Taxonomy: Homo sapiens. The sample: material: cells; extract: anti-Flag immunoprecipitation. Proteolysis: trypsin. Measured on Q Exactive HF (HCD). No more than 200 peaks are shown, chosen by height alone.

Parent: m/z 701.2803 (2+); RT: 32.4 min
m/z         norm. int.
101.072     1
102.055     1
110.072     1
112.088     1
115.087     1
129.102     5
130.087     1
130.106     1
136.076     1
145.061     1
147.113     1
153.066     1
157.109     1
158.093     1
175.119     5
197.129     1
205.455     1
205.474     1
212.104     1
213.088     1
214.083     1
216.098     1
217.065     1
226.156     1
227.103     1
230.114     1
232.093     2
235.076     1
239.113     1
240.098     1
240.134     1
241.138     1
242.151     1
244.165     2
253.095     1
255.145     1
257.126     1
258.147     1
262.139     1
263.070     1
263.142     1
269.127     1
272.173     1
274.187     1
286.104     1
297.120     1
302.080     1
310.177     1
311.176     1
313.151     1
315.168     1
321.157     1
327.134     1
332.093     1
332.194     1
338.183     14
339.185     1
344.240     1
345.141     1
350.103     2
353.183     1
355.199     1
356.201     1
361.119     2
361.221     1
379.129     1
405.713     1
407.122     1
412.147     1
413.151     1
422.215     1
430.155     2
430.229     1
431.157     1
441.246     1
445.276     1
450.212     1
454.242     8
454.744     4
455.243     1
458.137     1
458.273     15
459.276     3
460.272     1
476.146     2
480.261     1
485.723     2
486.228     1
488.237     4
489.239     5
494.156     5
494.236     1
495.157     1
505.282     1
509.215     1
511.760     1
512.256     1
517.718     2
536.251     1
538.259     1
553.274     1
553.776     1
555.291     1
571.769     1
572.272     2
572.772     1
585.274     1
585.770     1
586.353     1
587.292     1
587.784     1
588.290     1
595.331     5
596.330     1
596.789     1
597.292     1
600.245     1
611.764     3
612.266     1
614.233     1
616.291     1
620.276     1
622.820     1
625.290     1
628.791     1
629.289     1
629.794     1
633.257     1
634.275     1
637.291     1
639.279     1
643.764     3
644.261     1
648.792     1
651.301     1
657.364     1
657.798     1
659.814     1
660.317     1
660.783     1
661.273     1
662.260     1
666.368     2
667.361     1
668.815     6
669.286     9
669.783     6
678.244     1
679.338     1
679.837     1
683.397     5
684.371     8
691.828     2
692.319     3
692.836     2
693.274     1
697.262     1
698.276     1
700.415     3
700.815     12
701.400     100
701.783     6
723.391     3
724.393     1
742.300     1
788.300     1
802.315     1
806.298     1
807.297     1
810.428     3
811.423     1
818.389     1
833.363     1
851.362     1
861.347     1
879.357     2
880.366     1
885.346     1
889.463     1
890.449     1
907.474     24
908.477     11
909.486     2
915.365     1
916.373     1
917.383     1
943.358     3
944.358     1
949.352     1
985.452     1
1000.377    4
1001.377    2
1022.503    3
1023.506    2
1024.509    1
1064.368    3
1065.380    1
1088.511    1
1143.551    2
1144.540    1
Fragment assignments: 175.119: y1 +R | 338.183: y2 +Y | 600.245: y4 +M[+15.9949]D | 517.718: y7^2+ +YRD | 643.764: y9^2+ +HD | 253.095: b2 +DH | 802.315: b6 | 949.352: b7 +M[+15.9949] | 1064.368: b8 +D | 614.233: b9^2+ +Y | 157.109: y1-H2O | 158.093: y1-NH3 | 321.157: y2-NH3 | 536.251: y4-CH4SO | 697.262: y5-H2O | 485.723: y7-CH4SO^2+ | 509.215: y7-NH3^2+ | 611.764: y9-CH4SO^2+ | 350.103: b3-H2O | 669.286: b5-H2O | 885.346: b7-CH4SO | 1000.377: b8-CH4SO | 110.072: H immonium | 112.088: R-NH3 immonium | 136.076: Y immonium | 339.185: y2 13C | 486.228: y7-CH4SO^2+ 13C | 612.266: y9-CH4SO^2+ 13C | 644.261: y9^2+ 13C | 1001.377: b8-CH4SO 13C | 1065.380: b8 13C
Likeliest peptide: DHDYRDM[+15.9949]DYR, probability 0.98
PTMs: oxidation on M7 | Elemental formula: C57H80N18O22S | Theoretical neutral mass: 1400.5415 Da | Explained intensity: 15% | Cleavages seen: 7 of 9 | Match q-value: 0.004 | Source protein: RNA-binding protein 10 (RBM10, P98175) | Protein's organism: Homo sapiens | Observed mass: 1400.546 Da